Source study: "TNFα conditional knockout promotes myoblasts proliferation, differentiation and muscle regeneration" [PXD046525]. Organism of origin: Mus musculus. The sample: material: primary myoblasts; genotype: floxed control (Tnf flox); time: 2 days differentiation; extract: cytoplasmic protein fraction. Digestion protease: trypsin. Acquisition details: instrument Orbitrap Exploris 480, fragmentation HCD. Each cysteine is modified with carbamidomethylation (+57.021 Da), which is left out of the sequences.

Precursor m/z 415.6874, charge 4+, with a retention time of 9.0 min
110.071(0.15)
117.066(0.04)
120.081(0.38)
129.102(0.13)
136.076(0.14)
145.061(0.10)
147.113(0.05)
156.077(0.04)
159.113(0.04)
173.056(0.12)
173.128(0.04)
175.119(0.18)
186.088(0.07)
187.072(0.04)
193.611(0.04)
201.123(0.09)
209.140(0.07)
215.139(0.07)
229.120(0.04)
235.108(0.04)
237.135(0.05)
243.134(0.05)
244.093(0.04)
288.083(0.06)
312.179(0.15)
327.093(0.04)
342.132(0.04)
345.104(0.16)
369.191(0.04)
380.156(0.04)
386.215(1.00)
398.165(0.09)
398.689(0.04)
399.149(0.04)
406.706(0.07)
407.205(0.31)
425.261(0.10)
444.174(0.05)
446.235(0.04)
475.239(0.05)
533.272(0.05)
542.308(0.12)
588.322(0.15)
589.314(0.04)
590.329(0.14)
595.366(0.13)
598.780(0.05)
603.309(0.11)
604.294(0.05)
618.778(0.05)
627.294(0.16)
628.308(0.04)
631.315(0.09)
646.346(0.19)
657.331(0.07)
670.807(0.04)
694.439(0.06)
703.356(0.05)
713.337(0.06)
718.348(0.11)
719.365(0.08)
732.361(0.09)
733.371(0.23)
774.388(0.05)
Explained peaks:
* 175.119 = y_1
* 475.239 = y_3
* 604.294 = y_4
* 703.356 = y_5
* 774.388 = y_6
* 598.780 = y_10(2+)
* 627.294 = y_11(2+)
* 670.807 = y_12(2+)
* 618.778 = y_11-NH3(2+)
* 235.108 = a_2
* 110.071 = imm(H)
* 120.081 = imm(F)
* 136.076 = imm(Y)
Plausible peptides:
1. FDGSGGNNHAVEHYR - near certain
PTMs: none
Chemical formula: C70H98N24O24
Calculated monoisotopic mass: 1658.7186 Da
Matched intensity: 21%
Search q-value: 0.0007
Peptide ends: one end was not made by the enzyme
Stretches of unproven order: F1-G3, G6-H9, H13-Y14